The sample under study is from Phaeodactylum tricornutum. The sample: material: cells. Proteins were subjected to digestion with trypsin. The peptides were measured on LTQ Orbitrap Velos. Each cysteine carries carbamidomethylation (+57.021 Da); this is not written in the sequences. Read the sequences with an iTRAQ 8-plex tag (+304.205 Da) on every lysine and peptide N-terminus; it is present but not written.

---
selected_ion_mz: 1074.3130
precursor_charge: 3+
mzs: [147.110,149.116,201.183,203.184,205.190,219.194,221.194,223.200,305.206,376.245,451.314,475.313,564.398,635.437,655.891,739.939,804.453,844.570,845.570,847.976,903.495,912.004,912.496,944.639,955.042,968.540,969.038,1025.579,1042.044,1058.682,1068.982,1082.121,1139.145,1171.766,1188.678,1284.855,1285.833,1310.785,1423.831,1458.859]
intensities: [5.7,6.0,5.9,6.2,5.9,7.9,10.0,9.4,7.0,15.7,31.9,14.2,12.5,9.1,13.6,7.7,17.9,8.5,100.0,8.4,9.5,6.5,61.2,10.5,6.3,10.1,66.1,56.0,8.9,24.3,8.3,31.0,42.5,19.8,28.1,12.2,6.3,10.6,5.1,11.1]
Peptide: AVSTTKNPAESEIIINVPLAIK (99%)
Monoisotopic mass: 3219.9210 Da; Backbone bonds with an ion: 15 of 21; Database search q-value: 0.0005; Measured neutral mass: 3219.917 Da; Order taken from the database: S3-N7, P8-A9, P18-L19
Peak annotations:
  376.245 b1
  451.314 y1
  475.313 b2
  564.398 y2
  635.437 y3
  655.891 b7 2+
  739.939 b9 2+
  804.453 b10 2+
  845.570 y5
  847.976 b11 2+
  903.495 b12-H2O 2+
  912.496 b12 2+
  944.639 y6
  969.038 b13 2+
  1025.579 b14 2+
  1058.682 y7
  1082.121 b15 2+
  1139.145 b16 2+
  1171.766 y8
  1188.678 b17 2+
  1284.855 y9
  1310.785 b7